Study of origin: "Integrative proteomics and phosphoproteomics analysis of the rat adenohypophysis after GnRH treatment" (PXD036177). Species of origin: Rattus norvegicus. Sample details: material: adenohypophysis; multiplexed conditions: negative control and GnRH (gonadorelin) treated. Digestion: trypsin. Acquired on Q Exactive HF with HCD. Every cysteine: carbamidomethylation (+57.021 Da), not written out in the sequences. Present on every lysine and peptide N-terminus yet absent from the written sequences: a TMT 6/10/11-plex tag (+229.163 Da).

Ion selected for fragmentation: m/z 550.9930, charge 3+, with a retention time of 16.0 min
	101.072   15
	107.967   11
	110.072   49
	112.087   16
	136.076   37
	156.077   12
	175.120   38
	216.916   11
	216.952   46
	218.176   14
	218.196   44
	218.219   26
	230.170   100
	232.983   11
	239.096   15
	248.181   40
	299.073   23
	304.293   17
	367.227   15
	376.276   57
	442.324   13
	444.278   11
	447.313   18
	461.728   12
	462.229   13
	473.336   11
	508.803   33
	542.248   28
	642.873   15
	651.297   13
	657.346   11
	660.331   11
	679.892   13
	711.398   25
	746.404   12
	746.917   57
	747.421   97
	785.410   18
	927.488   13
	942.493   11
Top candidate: HKYEQMK, 0.98
PTMs: only the fixed ones | Share of listed intensity explained: 35% | Bonds covered: 5 of 6
Ion assignments:
- imm Q, 101.072
- imm H, 110.072
- imm Y, 136.076
- whole tag, 230.170
- b1, 367.227
- y1, 376.276
- b3^2, 444.278
- b4^2, 508.803
- y6^2, 642.873
- y4-18, 746.404
- y5, 927.488